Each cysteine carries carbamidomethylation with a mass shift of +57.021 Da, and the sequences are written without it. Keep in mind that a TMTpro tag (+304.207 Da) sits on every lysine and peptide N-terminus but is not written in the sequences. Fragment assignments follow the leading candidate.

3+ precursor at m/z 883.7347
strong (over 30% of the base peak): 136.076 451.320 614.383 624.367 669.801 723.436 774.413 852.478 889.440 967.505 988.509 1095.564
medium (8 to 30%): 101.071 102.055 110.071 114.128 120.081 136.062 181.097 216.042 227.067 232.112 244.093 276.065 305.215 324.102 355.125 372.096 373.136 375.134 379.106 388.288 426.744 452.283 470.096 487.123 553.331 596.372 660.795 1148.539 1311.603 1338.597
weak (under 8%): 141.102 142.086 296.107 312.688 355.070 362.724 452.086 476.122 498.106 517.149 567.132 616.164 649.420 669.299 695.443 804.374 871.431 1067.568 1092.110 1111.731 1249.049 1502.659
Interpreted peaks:
y1 +K 451.32
y2 +Y 614.38
y3 +C 774.41
y4 +D 889.44
y5 +V 988.51
y6 +C 1148.54
y7 +Y 1311.60
b1 +F 452.28
b2 +T 553.33
b3 +A 624.37
b4 +V 723.44
b5 +E 852.48
b6 +D 967.51
b7 +Q 1095.56
b8 +Y(+79.97) 1338.60
y4-H2O 871.43
a3 596.37
a4 695.44
a7 1067.57
internal-DQ 244.09
internal-DC 276.07
internal-YC-CO 296.11
internal-YC 324.10
internal-EDQ-H2O 355.13
internal-QY(+79.97) 372.10
internal-EDQ 373.14
internal-CVD 375.13
internal-DQY(+79.97) 487.12
internal-Y(+79.97)YC 567.13
internal-EDQY(+79.97) 616.16
immonium Q 101.07
immonium E 102.06
immonium F 120.08
immonium Y 136.08
immonium Y(ph) 216.04
cleaved tag 305.22
Possible peptides:
1. FTAVEDQY(+79.97)YCVDCYK, 99%
Monoisotopic mass: 2648.1825 Da
Explained intensity: 79%
Backbone bonds with an ion: 14 of 14
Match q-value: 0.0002
Protein match: Four and a half LIM domains protein 1 (FHL1, Q13642)
Position in protein: 200-214
Observed mass: 2648.182 Da
Order not shown by the fragments: none

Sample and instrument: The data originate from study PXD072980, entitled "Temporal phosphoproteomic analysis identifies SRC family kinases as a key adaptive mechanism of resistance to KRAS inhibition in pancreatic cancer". Source species: Homo sapiens. Sample conditions: material: pancreatic cancer cells. The proteins underwent trypsin digestion. Which instrument and fragmentation? Orbitrap Exploris 480 and HCD.